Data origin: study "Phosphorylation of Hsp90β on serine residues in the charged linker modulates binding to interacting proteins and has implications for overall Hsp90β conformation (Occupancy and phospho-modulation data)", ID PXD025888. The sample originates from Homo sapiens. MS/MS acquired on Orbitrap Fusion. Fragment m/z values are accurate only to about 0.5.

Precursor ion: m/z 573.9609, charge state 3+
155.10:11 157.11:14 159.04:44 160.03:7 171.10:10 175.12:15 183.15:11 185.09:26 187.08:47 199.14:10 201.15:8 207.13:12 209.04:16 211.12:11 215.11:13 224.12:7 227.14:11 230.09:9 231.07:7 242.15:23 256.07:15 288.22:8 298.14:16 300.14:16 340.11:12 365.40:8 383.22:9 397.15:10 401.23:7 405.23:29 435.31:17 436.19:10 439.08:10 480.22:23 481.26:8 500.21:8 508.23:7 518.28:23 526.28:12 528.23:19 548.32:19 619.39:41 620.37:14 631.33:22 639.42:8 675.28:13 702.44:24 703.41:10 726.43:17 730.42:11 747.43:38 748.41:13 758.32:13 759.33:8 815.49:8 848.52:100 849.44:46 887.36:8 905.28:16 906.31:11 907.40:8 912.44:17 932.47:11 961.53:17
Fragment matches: y1 = 155.10, y2 = 242.15, y3 = 405.23, y4 = 518.28, y5 = 631.33, y6 = 702.44, y7 = 815.49, b2 = 209.04, b3 = 340.11, b4 = 397.15, b4 2+ = 199.14, b5 = 528.23, b6 = 675.28, b8 = 905.28, y2-H2O = 224.12, y13-H2O 2+ = 747.43, b7-H2O = 758.32, b8-H2O = 887.36, a5 or y4-H2O = 500.21, y6 isotope = 703.41, b7-H2O isotope = 759.33, b8 isotope = 906.31
Plausible peptides:
1. AHMGMFTELAILYSK(+8.01) (prob. 99%)
Elemental formula: C72[13C]6H122N16[15N]2O21S2; Calculated mass: 1718.8615 Da; Matched intensity: 32%; Bonds covered: 12 of 14; Precursor neutral mass: 1718.861 Da; Order not shown by the fragments: A1-H2, T7-E8